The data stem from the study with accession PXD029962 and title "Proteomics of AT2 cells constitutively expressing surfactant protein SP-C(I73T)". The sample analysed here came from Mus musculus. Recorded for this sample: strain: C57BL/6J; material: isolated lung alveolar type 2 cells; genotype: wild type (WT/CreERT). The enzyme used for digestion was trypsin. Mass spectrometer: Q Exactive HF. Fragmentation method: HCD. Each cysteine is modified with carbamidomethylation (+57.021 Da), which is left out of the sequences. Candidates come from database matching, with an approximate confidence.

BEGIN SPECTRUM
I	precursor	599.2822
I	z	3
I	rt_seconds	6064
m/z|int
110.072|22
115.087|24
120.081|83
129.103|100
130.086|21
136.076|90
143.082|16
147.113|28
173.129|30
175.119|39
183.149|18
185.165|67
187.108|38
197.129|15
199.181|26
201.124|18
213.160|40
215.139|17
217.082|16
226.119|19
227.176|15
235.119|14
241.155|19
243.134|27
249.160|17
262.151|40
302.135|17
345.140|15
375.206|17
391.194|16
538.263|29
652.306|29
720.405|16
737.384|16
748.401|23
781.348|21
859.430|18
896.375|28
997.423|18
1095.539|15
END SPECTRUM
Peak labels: y1+ 175.119; y2+ 262.151; y3+ 391.194; y4+ 538.263; y5+ 652.306; y6+ 781.348; y7+ 896.375; y8+ 997.423; b2+ 143.082; b4+ 345.140; a2+ 115.087; int. SDV 302.135; Imm-F 120.081
First choice: AASDVLELTDENFESR [very high, 99%]
Calculated monoisotopic mass: 1794.8272 Da
Species: Mus musculus
Neutral mass: 1794.825 Da
Order not shown by the fragments: S3-D4, V5-L8